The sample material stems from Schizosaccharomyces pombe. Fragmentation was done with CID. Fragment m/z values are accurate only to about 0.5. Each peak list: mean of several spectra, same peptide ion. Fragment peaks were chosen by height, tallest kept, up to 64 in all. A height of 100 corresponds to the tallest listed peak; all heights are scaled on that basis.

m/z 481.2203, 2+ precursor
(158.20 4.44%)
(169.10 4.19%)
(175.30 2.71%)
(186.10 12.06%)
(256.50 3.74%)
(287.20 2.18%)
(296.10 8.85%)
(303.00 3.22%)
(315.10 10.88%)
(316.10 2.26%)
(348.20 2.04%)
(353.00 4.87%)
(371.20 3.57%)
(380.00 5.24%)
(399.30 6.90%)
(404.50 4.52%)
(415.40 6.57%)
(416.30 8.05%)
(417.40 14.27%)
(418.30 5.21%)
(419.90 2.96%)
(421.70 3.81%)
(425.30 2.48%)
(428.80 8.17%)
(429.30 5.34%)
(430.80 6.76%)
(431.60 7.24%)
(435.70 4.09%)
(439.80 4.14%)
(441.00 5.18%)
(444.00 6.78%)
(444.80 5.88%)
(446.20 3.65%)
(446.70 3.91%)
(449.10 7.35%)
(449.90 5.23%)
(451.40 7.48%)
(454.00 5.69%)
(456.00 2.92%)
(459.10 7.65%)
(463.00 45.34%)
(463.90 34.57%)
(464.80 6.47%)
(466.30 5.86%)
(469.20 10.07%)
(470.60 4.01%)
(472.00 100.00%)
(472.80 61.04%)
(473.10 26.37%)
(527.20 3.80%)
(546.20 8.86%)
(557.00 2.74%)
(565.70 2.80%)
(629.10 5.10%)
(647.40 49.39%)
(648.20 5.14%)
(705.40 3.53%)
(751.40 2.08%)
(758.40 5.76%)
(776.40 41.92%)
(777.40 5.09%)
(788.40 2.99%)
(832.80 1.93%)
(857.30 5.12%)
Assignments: 175.30 y1 +R, 417.40 y3 +NQ, 546.20 y4 +E, 647.40 y5 +T, 776.40 y6 +E, 186.10 b2 +NA, 315.10 b3 +E, 416.30 b4 +T, 758.40 y6-H2O, 169.10 b2-NH3, 527.20 b5-H2O, 287.20 a3, 472.00 parent-H2O²⁺, 418.30 y3 13C, 777.40 y6 13C
ID: NAETENQR
Probability: 0.99
Theoretical neutral mass: 960.4261 Da; Species: Schizosaccharomyces pombe; Order taken from the database: N1-A2, N6-Q7